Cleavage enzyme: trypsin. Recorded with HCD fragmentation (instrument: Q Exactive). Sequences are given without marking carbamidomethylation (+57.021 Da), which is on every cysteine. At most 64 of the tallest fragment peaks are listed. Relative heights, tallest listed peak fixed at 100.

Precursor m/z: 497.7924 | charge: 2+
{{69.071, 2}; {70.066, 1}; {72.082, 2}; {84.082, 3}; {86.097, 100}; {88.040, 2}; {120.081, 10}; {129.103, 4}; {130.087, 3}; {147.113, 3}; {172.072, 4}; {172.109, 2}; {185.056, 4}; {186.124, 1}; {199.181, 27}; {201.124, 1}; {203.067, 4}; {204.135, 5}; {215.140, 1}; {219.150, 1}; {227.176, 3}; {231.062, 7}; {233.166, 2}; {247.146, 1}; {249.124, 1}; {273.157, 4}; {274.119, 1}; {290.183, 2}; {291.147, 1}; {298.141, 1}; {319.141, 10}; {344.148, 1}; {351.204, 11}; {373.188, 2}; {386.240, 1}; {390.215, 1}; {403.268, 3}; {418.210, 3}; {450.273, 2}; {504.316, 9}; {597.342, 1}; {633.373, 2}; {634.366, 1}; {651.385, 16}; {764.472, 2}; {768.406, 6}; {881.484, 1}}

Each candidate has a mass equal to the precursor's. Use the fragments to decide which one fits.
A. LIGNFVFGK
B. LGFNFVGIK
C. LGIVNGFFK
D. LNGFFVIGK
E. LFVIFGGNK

A = LIGNFVFGK. Matching b and y ions: 8 for A, 2 for B, 2 for C, 3 for D and 2 for E.

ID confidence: 99%
Identified fragments:
  147.113 y1
  204.135 y2
  351.204 y3
  450.273 y4
  597.342 y5
  768.406 y7
  881.484 y8
  227.176 b2
  129.103 y1-H2O
  130.087 y1-NH3
  186.124 y2-H2O
  199.181 a2
  172.072 int. GN
  219.150 int. FV-CO
  247.146 int. FV
  319.141 int. GNF
  418.210 int. GNFV
  72.082 immonium V
  84.082 immonium K-NH3
  86.097 immonium L/I
  120.081 immonium F